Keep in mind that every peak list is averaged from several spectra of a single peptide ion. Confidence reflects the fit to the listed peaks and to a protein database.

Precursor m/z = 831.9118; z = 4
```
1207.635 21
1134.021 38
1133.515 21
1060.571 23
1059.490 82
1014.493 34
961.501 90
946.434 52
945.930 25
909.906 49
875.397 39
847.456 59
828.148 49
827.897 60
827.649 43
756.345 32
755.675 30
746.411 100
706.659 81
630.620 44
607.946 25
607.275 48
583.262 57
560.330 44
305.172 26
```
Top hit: C[+57.0215]GGVC[+57.0215]VGAAIHHTAADGLAALDFVNTWAAIASK 90%
Modifications: carbamidomethylation on C1 and carbamidomethylation on C5; Theoretical neutral mass: 3323.6180 Da; Matched intensity: 73%
Identified fragments:
y3	305.172
y6	560.330
y7	746.411
y8	847.456
y9	961.501
y10	1060.571
y11	1207.635
b18+++	583.262
b19++	909.906
b20+++	630.620
b22++	1059.490
b22+++	706.659
b23+++	755.675
p-NH3++++	827.649
p-NH3++++ 13C	827.897
p-NH3++++ 13C2	828.148

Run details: The biological material was derived from Zea mays. Fragmentation = CID.